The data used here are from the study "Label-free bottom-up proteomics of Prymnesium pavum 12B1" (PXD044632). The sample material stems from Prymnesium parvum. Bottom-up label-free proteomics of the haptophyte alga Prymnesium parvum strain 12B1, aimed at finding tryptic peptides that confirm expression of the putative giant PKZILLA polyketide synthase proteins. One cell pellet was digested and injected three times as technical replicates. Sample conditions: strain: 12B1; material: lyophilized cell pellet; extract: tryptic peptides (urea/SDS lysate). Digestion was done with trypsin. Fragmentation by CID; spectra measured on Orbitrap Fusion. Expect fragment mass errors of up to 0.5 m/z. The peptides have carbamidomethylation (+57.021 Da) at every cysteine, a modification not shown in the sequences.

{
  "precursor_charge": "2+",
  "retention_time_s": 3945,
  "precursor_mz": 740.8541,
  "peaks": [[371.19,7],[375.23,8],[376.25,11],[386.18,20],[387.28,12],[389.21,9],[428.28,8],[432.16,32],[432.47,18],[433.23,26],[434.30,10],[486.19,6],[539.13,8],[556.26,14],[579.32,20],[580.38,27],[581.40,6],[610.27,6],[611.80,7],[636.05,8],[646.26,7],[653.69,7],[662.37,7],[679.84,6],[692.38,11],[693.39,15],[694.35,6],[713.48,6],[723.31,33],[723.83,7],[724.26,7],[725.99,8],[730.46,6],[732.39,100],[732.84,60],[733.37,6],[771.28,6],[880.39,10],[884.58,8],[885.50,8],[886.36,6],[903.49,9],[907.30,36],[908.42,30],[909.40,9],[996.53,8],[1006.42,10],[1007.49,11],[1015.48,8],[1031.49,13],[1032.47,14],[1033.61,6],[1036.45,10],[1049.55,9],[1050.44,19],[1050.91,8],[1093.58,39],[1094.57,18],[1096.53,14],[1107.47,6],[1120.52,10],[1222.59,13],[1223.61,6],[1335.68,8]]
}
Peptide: TGTEGQSQLFGPMK (confidence 90%)
PTMs: none; Monoisotopic mass: 1479.7028 Da; Share of listed intensity explained: 29%; Bond coverage: 6 of 13; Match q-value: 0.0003; Protein: NAD(+) ADP-ribosyltransferase (AB1Y20_005782, A0AB34J1Z4); Protein's organism: Prymnesium parvum; Residues whose order the peaks leave open: T1-E4, G5-Q6, S7-Q8, P12-K14
Peaks accounted for: 732.84 = precursor-NH3++, 907.30 = y8, 432.16 = y4, 579.32 = y5, 556.26 = b6-H2O, 1032.47 = b10-NH3, 1031.49 = b10-H2O, 692.38 = y6, 389.21 = b4, 1049.55 = b10, 885.50 = b9-NH3, 428.28 = b5-H2O, 375.23 = y3, 371.19 = b4-H2O, 1033.61 = b10-NH3 isotope, 886.36 = b9-NH3 isotope, 771.28 = b8-H2O